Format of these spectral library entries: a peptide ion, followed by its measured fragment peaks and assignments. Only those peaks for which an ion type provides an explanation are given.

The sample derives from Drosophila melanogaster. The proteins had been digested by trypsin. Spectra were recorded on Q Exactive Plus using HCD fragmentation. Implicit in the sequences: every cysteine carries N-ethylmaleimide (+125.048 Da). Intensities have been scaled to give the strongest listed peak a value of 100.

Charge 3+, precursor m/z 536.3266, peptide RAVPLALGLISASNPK
129.103, 16 = y1-H2O+
130.086, 10 = y1-NH3+
147.113, 18 = y1+
173.129, 5 = internal-IS-CO
201.123, 7 = internal-IS
212.637, 5 = b4++
226.154, 6 = y2-H2O+
244.166, 32 = y2+
304.698, 15 = b6++
327.214, 9 = b3+
358.209, 8 = y3+
361.240, 11 = b7++
389.750, 23 = b8++
445.241, 12 = y4+
516.278, 22 = y5+
580.394, 9 = a6+
603.310, 86 = y6+
608.388, 80 = b6+
693.478, 8 = a7+
716.394, 46 = y7+
721.472, 11 = b7+
750.501, 6 = a8+
778.493, 100 = b8+
863.586, 12 = a9+
886.501, 33 = y9+
891.575, 37 = b9+
Posterior probability: 99%

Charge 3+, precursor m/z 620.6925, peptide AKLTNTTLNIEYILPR
136.076, 47 = immonium Y
175.119, 37 = y1+
183.149, 29 = internal-LP-CO
200.139, 14 = b2+
211.144, 13 = internal-LP
215.139, 15 = internal-LT
228.134, 13 = internal-LN
243.134, 12 = internal-IE
255.145, 12 = y2-NH3+
272.172, 25 = y2+
293.113, 10 = internal-EY
357.178, 10 = internal-NIE
385.256, 31 = y3+
498.340, 43 = y4+
661.404, 100 = y5+
730.410, 9 = b7+
772.439, 14 = y6-H2O+
790.446, 63 = y6+
843.490, 10 = b8+
903.532, 15 = y7+
957.536, 38 = b9+
1017.574, 13 = y8+
1070.621, 7 = b10+
Posterior probability: 99%

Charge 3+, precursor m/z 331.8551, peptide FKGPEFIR
70.066, 39 = immonium P
84.045, 3 = immonium E-H2O
84.081, 21 = immonium K-NH3
86.097, 24 = immonium L/I
102.055, 9 = immonium E
120.081, 100 = immonium F
127.087, 5 = internal-GP-CO
155.082, 4 = internal-GP
158.092, 3 = y1-NH3+
175.119, 19 = y1+
186.124, 3 = internal-KG
207.113, 12 = b4-NH3++
218.140, 3 = y3++
271.176, 2 = y2-NH3+
276.171, 5 = b2+
280.148, 3 = b5++
284.124, 3 = internal-GPE
288.203, 24 = y2+
322.181, 3 = y5-H2O++
412.220, 2 = internal-KGPE
414.741, 7 = y7-H2O++
415.236, 5 = y7-NH3++
423.745, 12 = y7++
435.272, 32 = y3+
546.305, 9 = y4-H2O+
559.286, 3 = b5+
564.314, 6 = y4+
718.387, 6 = y6+
Posterior probability: 99%

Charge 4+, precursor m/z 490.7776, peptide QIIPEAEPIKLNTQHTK
147.113, 13 = y1+
183.150, 34 = internal-IP-CO
199.108, 20 = internal-PE-CO
201.087, 10 = internal-EA
211.144, 17 = internal-IP
214.155, 19 = a2+
224.140, 10 = b2-H2O+
227.103, 19 = internal-PE
230.114, 8 = internal-TQ
242.150, 25 = b2+
248.161, 10 = y2+
298.140, 18 = internal-PEA
337.223, 29 = b3-H2O+
355.234, 21 = b3+
385.218, 9 = y3+
393.901, 23 = y10+++
402.221, 10 = y14++++
427.183, 14 = internal-PEAE
485.278, 17 = y8++
535.959, 44 = y14+++
541.821, 12 = y9++
563.318, 14 = b5-H2O+
590.347, 100 = y10++
614.326, 9 = y5+
634.353, 16 = b6-H2O+
645.863, 18 = y11-H2O++
652.368, 12 = b6+
690.387, 25 = y12++
728.367, 14 = y6+
745.901, 9 = y13-H2O++
754.908, 16 = y13++
841.454, 18 = y7+
969.549, 21 = y8+
Posterior probability: 99%

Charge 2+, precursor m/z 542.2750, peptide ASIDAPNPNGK
84.081, 5 = immonium K-NH3
86.097, 100 = immonium L/I
129.102, 7 = y1-H2O+
130.087, 2 = y1-NH3+
131.082, 10 = a2+
141.102, 4 = internal-AP-CO
147.113, 3 = y1+
159.077, 21 = b2+
169.097, 4 = internal-AP
173.129, 12 = internal-SI-CO
183.113, 2 = internal-SI-H2O
187.071, 2 = internal-DA
201.123, 11 = internal-SI
204.134, 2 = y2+
212.103, 5 = internal-PN
229.119, 15 = internal-ID
254.150, 19 = b3-H2O+
272.160, 2 = b3+
300.155, 6 = internal-IDA
313.667, 4 = y6++
316.150, 8 = internal-SID
349.185, 4 = y7++
369.177, 5 = b4-H2O+
387.187, 9 = b4+
397.219, 2 = y4-H2O+
398.203, 7 = y4-NH3+
415.230, 32 = y4+
423.199, 2 = internal-PNPN
430.231, 3 = a5+
440.213, 6 = b5-H2O+
458.225, 3 = b5+
463.240, 4 = y9++
529.273, 5 = y5+
609.301, 4 = y6-NH3+
626.326, 64 = y6+
697.363, 27 = y7+
794.378, 2 = y8-H2O+
795.362, 3 = y8-NH3+
812.390, 57 = y8+
925.475, 8 = y9+
1012.513, 2 = y10+
Posterior probability: 99%